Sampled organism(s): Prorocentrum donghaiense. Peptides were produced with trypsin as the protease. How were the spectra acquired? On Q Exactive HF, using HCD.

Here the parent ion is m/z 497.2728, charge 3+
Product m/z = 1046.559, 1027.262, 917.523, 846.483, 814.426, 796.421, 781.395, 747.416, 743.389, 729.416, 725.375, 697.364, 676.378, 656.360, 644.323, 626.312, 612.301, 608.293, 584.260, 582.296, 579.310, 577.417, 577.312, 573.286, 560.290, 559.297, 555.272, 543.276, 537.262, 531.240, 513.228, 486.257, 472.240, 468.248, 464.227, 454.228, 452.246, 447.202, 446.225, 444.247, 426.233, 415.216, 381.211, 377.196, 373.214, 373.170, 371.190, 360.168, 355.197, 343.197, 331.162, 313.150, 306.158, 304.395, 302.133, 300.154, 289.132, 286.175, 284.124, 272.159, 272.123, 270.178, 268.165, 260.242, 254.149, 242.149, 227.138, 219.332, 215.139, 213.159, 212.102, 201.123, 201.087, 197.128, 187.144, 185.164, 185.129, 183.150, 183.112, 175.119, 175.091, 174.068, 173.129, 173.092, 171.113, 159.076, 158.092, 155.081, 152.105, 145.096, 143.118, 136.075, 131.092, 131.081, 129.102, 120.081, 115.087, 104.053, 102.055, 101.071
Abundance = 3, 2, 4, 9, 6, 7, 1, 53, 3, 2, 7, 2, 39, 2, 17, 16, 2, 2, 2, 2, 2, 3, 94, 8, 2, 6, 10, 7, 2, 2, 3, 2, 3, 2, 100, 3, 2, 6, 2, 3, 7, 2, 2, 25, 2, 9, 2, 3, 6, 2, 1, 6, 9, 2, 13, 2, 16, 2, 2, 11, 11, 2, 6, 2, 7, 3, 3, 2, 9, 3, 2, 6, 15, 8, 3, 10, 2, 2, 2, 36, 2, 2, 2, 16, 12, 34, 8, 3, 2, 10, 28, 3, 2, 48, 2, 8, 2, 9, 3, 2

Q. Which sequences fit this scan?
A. SALTAEAVAVLSAMR
Estimated confidence: near certain, 99%

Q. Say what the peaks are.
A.
175.119 → y1
306.158 → y2
377.196 → y3
464.227 → y4
577.312 → y5
676.378 → y6
747.416 → y7
846.483 → y8
917.523 → y9
1046.559 → y10
559.297 → y11++
159.076 → b2
272.159 → b3
444.247 → b5
573.286 → b6
644.323 → b7
743.389 → b8
814.426 → b9
158.092 → y1-NH3
289.132 → y2-NH3
360.168 → y3-NH3
447.202 → y4-NH3
560.290 → y5-NH3
254.149 → b3-H2O
355.197 → b4-H2O
426.233 → b5-H2O
555.272 → b6-H2O
626.312 → b7-H2O
725.375 → b8-H2O
796.421 → b9-H2O
131.081 → a2
143.118 → internal AV-CO
145.096 → internal TA-CO
155.081 → internal TA-H2O
171.113 → internal AV
173.092 → internal TA
173.129 → internal LS-CO
183.112 → internal LS-H2O
185.129 → internal AL
185.164 → internal VL-CO
187.144 → internal LT-CO
197.128 → internal LT-H2O
201.087 → internal AE
201.123 → internal LS
213.159 → internal VL
215.139 → internal LT
242.149 → internal AVA
268.165 → internal ALT-H2O
270.178 → internal VAV
272.123 → internal AEA
284.124 → internal TAE-H2O
286.175 → internal ALT
300.154 → internal EAV
302.133 → internal TAE
371.190 → internal AEAV
373.170 → internal TAEA
415.216 → internal LTAE
102.055 → immonium E
104.053 → immonium M

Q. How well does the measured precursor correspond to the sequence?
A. Using the theoretical m/z of 497.2729, one obtains an error of -0.3 ppm.

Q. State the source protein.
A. Uncharacterized protein (PCOR1329_LOCUS35949, A0ABN9T638, Prorocentrum cordatum), residues 83 to 97.

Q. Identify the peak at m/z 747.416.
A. Ion: y7. m/z: 747.416. Corresponds to the last 7 residues (AVLSAMR), charge 1+.

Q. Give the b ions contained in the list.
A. b2, b3, b5, b6, b7, b8 and b9.